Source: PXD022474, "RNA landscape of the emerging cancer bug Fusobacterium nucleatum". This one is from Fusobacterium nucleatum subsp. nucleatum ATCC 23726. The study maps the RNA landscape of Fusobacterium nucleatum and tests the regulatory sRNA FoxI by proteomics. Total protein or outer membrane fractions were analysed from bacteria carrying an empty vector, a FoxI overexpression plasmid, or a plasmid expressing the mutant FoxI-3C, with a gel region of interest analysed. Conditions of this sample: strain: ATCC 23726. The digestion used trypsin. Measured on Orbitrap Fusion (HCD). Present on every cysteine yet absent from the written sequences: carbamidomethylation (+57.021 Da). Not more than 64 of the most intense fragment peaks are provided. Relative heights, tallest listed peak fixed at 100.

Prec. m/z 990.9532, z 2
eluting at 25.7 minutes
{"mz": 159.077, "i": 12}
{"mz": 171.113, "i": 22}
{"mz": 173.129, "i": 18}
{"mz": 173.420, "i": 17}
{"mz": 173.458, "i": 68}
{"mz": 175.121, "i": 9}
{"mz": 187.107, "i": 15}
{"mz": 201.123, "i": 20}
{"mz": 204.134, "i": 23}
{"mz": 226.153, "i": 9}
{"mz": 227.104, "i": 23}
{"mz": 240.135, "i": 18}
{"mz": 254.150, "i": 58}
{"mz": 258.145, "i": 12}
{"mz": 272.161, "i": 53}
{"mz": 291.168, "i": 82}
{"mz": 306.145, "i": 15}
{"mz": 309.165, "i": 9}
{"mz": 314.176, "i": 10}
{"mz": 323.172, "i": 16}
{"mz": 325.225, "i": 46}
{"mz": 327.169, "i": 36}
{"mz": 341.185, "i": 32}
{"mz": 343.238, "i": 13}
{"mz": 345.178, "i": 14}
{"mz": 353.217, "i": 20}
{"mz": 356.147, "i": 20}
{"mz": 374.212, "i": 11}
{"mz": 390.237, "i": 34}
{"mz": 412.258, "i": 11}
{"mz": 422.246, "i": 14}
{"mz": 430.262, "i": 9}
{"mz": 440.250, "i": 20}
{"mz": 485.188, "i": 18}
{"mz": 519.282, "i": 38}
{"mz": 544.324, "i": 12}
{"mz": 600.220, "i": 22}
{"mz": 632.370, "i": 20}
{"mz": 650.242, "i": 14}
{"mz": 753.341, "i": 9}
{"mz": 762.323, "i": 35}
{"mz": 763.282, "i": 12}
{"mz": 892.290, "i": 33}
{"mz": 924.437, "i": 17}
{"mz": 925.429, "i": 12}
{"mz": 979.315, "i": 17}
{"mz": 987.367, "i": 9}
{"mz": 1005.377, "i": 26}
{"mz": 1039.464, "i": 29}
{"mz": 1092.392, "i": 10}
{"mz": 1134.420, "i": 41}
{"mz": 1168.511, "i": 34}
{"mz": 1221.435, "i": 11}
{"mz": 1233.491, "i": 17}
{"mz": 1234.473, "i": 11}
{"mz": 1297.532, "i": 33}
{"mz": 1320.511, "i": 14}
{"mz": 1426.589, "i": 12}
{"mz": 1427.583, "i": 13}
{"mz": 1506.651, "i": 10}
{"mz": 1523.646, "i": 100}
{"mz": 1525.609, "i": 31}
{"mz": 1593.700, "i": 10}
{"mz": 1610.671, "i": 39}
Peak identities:
mz,ion
204.134,y2
291.168,y3
390.237,y4
519.282,y5
632.370,y6
924.437,y8
1039.464,y9
1168.511,y10
1297.532,y11
1426.589,y12
1523.646,y13
762.323,y13^2
1610.671,y14
171.113,b2
272.161,b3
187.107,y2-NH3
254.150,b3-H2O
353.217,b4-H2O
440.250,b5-H2O
159.077,int(GT)
173.129,int(TV-CO)
201.123,int(TV)
227.104,int(PE)
240.135,int(GTV-H2O)
258.145,int(GTV)
345.178,int(GTVS)
356.147,int(PEE)
485.188,int(PEEE)
600.220,int(PEEED)
1427.583,y12 iso1
Peptide call: IGTVSPEEEDM[+31.9898]EIEVSGK, highly likely, 90%
Calculated mass: 1979.8881 Da
Share of listed intensity explained: 58%
Source protein: Cell shape-determining protein MreB (ppx, D5RDX3)
Position in protein: 226-243